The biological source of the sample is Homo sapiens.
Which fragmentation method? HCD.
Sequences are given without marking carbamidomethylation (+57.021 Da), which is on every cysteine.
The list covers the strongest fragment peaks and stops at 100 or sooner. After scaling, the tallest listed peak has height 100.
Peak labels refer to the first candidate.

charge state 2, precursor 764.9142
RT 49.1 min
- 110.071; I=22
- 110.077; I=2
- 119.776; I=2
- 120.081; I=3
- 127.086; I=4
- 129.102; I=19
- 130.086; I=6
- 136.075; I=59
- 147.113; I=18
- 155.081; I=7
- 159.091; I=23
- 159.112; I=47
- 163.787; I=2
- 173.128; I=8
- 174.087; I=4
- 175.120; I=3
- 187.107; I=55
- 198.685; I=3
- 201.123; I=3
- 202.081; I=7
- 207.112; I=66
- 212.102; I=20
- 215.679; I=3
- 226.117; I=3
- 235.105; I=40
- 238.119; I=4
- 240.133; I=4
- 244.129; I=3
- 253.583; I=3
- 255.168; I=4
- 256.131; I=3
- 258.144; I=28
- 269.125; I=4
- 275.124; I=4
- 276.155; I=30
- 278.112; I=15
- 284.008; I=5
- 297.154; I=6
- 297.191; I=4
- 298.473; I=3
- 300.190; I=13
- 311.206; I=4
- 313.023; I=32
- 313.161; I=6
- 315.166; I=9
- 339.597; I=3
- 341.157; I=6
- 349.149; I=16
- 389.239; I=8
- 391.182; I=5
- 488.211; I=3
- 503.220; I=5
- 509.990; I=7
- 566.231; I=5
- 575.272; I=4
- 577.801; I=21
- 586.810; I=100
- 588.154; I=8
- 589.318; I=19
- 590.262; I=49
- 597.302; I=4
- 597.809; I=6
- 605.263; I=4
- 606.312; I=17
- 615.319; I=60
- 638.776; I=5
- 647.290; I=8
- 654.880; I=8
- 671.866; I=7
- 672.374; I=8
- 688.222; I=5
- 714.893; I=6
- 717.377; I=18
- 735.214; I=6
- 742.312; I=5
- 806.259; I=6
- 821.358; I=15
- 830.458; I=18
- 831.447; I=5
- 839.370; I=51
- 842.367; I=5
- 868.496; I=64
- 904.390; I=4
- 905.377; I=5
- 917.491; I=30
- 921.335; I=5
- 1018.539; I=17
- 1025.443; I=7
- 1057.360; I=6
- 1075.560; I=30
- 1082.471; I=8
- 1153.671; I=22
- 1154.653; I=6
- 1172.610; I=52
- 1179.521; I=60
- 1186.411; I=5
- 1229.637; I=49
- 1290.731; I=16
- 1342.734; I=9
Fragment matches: 127.086 -> int(GP-CO); 129.102 -> y(1)-H2O; 130.086 -> y(1)-NH3; 147.113 -> y(1); 155.081 -> int(GP); 159.112 -> a(2); 173.128 -> int(SL-CO); 187.107 -> b(2); 201.123 -> int(SL); 212.102 -> int(GPG); 238.119 -> int(PGT-H2O); 256.131 -> int(PGT); 258.144 -> y(2)-H2O; 276.155 -> y(2); 300.190 -> b(3); 389.239 -> y(3); 577.801 -> y(11)-H2O++; 586.810 -> y(11)++; 589.318 -> y(5); 606.312 -> y(12)-H2O++; 615.319 -> y(12)++; 671.866 -> y(13)++; 717.377 -> y(6); 830.458 -> y(7); 917.491 -> y(8); 1018.539 -> y(9); 1075.560 -> y(10); 1172.610 -> y(11); 1229.637 -> y(12)
ID: SVLGPGTSLQAELEK, 0.99
Chemical formula: C66H113N17O24
Calculated monoisotopic mass: 1527.8144 Da
Protein's organism: Homo sapiens